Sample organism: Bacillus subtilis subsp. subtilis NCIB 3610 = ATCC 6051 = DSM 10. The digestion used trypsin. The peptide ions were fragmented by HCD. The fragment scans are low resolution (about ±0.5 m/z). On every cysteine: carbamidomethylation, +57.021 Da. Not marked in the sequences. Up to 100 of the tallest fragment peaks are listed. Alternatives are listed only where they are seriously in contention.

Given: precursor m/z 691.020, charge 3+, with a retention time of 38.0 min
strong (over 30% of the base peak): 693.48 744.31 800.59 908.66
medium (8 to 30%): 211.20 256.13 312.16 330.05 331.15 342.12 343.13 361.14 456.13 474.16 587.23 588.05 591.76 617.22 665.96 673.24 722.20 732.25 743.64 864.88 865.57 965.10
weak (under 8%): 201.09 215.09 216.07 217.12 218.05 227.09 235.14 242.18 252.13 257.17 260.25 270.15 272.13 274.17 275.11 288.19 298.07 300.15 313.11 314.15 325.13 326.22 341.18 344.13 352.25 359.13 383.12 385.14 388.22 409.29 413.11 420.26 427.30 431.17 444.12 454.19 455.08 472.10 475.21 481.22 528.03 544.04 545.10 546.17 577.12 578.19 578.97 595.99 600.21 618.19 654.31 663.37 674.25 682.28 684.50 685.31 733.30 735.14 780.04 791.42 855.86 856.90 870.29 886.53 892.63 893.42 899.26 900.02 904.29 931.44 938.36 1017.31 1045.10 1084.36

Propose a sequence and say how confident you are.
AALSELTPDRLGDDAASNVR
Chance of being right: 99%

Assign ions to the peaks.
y2 +VR 274.17 | y3 +N 388.22 | y5 +AS 546.17 | y6 +A 617.22 | y7 +D 732.25 | y9 +GD 904.29 | y11++ +RL 587.23 | y13++ +PD 693.48 | y14++ +T 744.31 | y15++ +L 800.59 | y16++ +E 864.88 | y17++ +S 908.66 | y18++ +L 965.10 | b3 +AAL 256.13 | b4 +S 343.13 | b5 +E 472.10 | y6 iso1 618.19 | y7 iso1 733.30

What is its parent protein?
4-deoxy-L-threo-5-hexosulose-uronate ketol-isomerase (kduI, P50843), residues 139 to 158.

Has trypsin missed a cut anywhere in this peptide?
The number of missed sites is 1: after R10.

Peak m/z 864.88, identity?
m/z 864.88 is identified as y16++, representing the last 16 residues (ELTPDRLGDDAASNVR), charge 2+.